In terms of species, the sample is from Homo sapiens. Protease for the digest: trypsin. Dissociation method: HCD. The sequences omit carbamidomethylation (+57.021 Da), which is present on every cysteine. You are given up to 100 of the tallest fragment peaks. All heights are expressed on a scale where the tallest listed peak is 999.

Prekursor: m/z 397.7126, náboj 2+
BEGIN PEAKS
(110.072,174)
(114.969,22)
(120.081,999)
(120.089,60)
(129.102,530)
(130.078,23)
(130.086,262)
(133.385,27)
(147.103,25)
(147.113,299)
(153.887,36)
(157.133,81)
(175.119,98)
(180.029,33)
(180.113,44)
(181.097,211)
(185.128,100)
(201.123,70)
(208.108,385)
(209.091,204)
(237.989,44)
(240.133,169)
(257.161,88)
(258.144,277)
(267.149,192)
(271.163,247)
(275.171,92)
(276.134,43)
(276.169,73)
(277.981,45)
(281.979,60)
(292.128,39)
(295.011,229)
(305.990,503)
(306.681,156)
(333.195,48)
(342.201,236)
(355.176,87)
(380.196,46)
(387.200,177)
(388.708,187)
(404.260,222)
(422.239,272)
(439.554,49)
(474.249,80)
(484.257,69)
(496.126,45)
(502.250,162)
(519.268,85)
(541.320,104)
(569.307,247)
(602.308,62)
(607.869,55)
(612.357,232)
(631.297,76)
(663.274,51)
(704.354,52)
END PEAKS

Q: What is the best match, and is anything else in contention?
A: QPFFQK
Confidence in the match: 95%

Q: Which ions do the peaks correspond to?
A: 147.113 y1, 275.171 y2, 422.239 y3, 569.307 y4, 129.102 y1-H2O, 130.086 y1-NH3, 257.161 y2-H2O, 258.144 y2-NH3, 208.108 b2-H2O, 209.091 b2-NH3, 355.176 b3-H2O, 502.250 b4-H2O, 631.297 b5-NH3, 388.708 p-H2O++, 276.134 internal-FQ, 120.081 F immonium

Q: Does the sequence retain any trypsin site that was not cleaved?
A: The peptide contains none.

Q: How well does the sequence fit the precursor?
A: The deviation from the calculated m/z of 397.7134 is -2.0 ppm.

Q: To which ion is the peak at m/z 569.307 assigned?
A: The signal at m/z 569.307 is annotated y4: the last 4 residues (FFQK), charge 1+.

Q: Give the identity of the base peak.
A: What appears at m/z 120.081 is F immonium, namely the immonium ion of phenylalanine.